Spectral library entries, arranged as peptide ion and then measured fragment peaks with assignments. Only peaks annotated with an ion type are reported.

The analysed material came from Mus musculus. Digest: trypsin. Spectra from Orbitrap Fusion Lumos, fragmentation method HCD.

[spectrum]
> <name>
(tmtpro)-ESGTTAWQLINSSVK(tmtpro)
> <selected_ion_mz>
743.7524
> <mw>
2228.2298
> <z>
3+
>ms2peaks
ion 101.071: 504 (Q immonium)
ion 159.092: 6177 (W immonium)
ion 202.082: 439 (int. NS)
ion 258.124: 546 (int. AW)
ion 305.215: 469 (tag ion)
ion 315.146: 1854 (int. WQ)
ion 434.258: 701 (b1)
ion 451.321: 5410 (y1)
ion 550.389: 2324 (y2)
ion 578.311: 395 (b3)
ion 637.422: 2130 (y3)
ion 661.351: 357 (b4-18)
ion 679.359: 934 (b4)
ion 724.454: 1991 (y4)
ion 762.399: 1127 (b5-18)
ion 780.407: 2242 (b5)
ion 821.472: 1000 (y5-17)
ion 823.450: 512 (a6)
ion 833.434: 1350 (b6-18)
ion 838.497: 3054 (y5)
ion 851.445: 10000 (b6)
ion 934.557: 455 (y6-17)
ion 951.581: 859 (y6)
ion 1009.529: 475 (a7)
ion 1037.524: 1869 (b7)
ion 1165.583: 1279 (b8)
ion 1278.669: 526 (b9)
Conf.: high

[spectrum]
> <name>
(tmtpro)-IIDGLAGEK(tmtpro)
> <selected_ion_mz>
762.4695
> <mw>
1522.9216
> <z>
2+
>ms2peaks
ion 305.215: 7124 (tag ion)
ion 390.305: 4579 (a1)
ion 418.299: 10000 (b1)
ion 451.320: 9197 (y1)
ion 531.383: 4094 (b2)
ion 580.365: 2042 (y2)
ion 637.387: 6662 (y3)
ion 646.410: 5880 (b3)
ion 703.432: 2239 (b4)
ion 708.421: 4786 (y4)
ion 753.464: 2411 (p-18^2)
ion 788.520: 2527 (a5)
ion 816.514: 3462 (b5)
ion 878.526: 6298 (y6)
ion 887.558: 2530 (b6)
ion 993.554: 3559 (y7)
ion 1106.642: 2901 (y8)
Conf.: high

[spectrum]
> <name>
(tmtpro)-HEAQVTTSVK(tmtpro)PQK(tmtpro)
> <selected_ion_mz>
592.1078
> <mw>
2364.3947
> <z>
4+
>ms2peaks
ion 101.071: 902 (Q immonium)
ion 221.640: 1003 (b1^2)
ion 286.162: 4365 (b2^2)
ion 305.215: 2489 (tag ion)
ion 321.681: 3762 (b3^2)
ion 338.720: 1202 (y3^2)
ion 385.710: 10000 (b4^2)
ion 435.244: 2085 (b5^2)
ion 442.274: 2878 (b1)
ion 451.320: 2581 (y1)
ion 476.762: 1548 (b6-18^2)
ion 554.871: 2512 (y4^2)
ion 571.317: 2323 (b2)
ion 579.381: 862 (y2)
ion 604.404: 1155 (y5^2)
ion 619.410: 1121 (int. SVK(tmtpro))
ion 642.354: 4382 (b3)
ion 647.922: 1917 (y6^2)
ion 676.432: 8291 (y3)
ion 698.447: 2162 (y7^2)
ion 720.459: 1066 (int. TSVK(tmtpro))
ion 748.970: 3022 (y8^2)
ion 770.414: 2076 (b4)
ion 798.506: 1111 (y9^2)
ion 869.483: 908 (b5)
Conf.: high

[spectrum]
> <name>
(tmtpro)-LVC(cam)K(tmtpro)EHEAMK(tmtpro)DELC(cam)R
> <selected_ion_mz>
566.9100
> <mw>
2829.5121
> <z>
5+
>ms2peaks
ion 110.071: 6055 (H immonium)
ion 175.119: 2414 (y1)
ion 267.109: 969 (int. EH)
ion 305.215: 2905 (tag ion)
ion 418.299: 4503 (b1)
ion 448.234: 1300 (y3)
ion 459.272: 2433 (b6^3)
ion 502.287: 3040 (b7^3)
ion 517.368: 3248 (b2)
ion 525.966: 1482 (b8^3)
ion 555.354: 4046 (b4^2)
ion 562.806: 1124 (y6^2)
ion 563.508: 1068 (p-17^5)
ion 577.277: 4150 (y4)
ion 619.875: 10000 (b5^2)
ion 628.326: 1788 (y7^2)
ion 663.846: 6174 (y8^2)
ion 692.304: 1710 (y5)
ion 728.367: 5697 (y9^2)
ion 796.897: 2518 (y10^2)
Conf.: high

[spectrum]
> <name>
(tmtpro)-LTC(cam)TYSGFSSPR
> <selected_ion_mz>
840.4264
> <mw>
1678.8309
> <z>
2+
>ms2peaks
ion 136.076: 2803 (Y immonium)
ion 175.119: 5881 (y1)
ion 255.146: 8714 (y2-17)
ion 272.172: 6365 (y2)
ion 305.214: 5166 (tag ion)
ion 390.305: 4682 (a1)
ion 418.299: 7474 (b1)
ion 519.346: 4342 (b2)
ion 780.430: 4694 (b4)
ion 900.423: 2973 (y8)
ion 1161.505: 5643 (y10)
ion 1262.549: 10000 (y11)
Conf.: high